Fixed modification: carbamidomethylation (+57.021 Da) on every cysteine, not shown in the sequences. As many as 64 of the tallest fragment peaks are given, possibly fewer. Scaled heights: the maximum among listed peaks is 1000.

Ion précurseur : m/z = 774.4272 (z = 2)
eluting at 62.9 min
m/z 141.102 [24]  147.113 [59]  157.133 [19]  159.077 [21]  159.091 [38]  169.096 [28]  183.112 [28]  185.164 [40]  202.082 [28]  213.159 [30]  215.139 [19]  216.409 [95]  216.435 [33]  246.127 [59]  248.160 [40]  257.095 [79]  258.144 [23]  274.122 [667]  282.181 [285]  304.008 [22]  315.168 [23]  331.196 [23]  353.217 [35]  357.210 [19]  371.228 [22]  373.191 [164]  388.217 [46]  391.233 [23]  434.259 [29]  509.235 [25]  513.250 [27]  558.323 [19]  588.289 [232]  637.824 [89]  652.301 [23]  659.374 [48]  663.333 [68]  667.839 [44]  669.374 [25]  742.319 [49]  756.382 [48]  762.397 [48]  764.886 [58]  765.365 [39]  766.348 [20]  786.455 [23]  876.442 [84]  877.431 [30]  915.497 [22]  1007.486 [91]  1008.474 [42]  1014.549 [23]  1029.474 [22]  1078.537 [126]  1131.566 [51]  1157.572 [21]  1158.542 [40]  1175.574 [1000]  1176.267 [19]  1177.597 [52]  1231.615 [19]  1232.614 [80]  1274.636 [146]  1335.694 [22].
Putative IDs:
1. VLSAVGSAQLLM(ox)SQK: 0.90
Mods: oxidation on M12
Formula: C66H118N18O22S
Error: +0.6 ppm
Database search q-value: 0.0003
From protein: DLG associated protein 4 (DLGAP4, A0A3Q1NE17)
Residues: 842-856
Protein's organism: Bos taurus
Explained peaks: 282.181 = b3-H2O+, 1078.537 = y10+, 147.113 = y1+, 185.164 = a2+, 353.217 = b4-H2O+, 213.159 = b2+, 509.235 = y4+, 258.144 = y2-NH3+, 371.228 = b4+, 1335.694 = y13+, 558.323 = y5-CH4SO+, 1231.615 = y12-NH3+
Another precursor seems to contribute: LCVPAMNVNDSVTK (2+), giving 248.160 = y2+, 274.122 = b2+, 373.191 = b3+, 434.259 = y4+, 663.333 = y6+, 762.397 = y7+, 876.442 = y8+, 1007.486 = y9+, 1175.574 = y11+, 1274.636 = y12+

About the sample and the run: Species of origin: Bos taurus. Recorded for this sample: material: testes parenchyma. Proteolytic enzyme: trypsin. Peptides were fragmented with HCD and the spectra were recorded on Q Exactive.